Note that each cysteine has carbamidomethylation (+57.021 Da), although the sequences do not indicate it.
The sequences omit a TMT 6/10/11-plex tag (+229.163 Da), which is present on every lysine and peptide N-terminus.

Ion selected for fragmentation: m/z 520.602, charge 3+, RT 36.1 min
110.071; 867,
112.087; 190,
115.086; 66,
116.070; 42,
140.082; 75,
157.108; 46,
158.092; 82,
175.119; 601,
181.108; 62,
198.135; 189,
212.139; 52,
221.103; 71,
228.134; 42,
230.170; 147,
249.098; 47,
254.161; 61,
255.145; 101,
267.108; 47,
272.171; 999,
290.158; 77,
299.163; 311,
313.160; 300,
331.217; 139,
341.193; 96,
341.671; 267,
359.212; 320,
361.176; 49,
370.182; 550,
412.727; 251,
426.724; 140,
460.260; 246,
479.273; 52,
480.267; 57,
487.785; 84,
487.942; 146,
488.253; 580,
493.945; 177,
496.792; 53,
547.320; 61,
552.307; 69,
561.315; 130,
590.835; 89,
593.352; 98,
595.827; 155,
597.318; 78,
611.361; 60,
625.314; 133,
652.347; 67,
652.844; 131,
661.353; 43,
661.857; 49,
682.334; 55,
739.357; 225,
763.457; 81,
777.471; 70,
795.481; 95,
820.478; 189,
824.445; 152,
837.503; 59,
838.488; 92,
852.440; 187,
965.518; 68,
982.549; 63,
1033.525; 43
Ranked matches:
1) EEHGGLIRS[+79.9663]PR, 0.99
Calculated monoisotopic mass: 1558.7820 Da
Explained intensity: 73%
Cleavages seen: 10 of 10
Protein: Splicing factor U2AF 65 kDa subunit (U2AF2, P26368)
Residues: 71-81
Organism: Homo sapiens
Neutral mass: 1558.784 Da
Residues whose order the peaks leave open: none
Interpreted peaks: imm H at 110.071 | imm R-NH3 at 112.087 | y1-H2O at 157.108 | y1-NH3 at 158.092 | y1 at 175.119 | internal GGL at 228.134 | tag ion at 230.170 | internal EH-H2O at 249.098 | y2-H2O at 254.161 | y2-NH3 at 255.145 | internal EH at 267.108 | y2 at 272.171 | b3++ at 313.160 | a1 at 331.217 | y3-H3PO4 at 341.193 | b4++ at 341.671 | b1 at 359.212 | b5-H2O++ at 361.176 | b5++ at 370.182 | b6++ at 426.724 | a2 at 460.260 | y9-H3PO4++ at 487.785 | prec-H3PO4+++ at 487.942 | b2 at 488.253 | b8-H2O++ at 552.307 | b8++ at 561.315 | b9-H3PO4++ at 595.827 | a3 at 597.318 | b3 at 625.314 | b4 at 682.334 | b5 at 739.357 | a6 at 824.445 | y8-H3PO4 at 837.503 | b6 at 852.440 | b7 at 965.518

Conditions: Derived from Homo sapiens. Conditions of this sample: strain: KKU-213; material: biliary tract cancer cells; extract: IMAC phosphopeptide enrichment. The enzyme used for digestion was trypsin. Spectrometer: Q Exactive.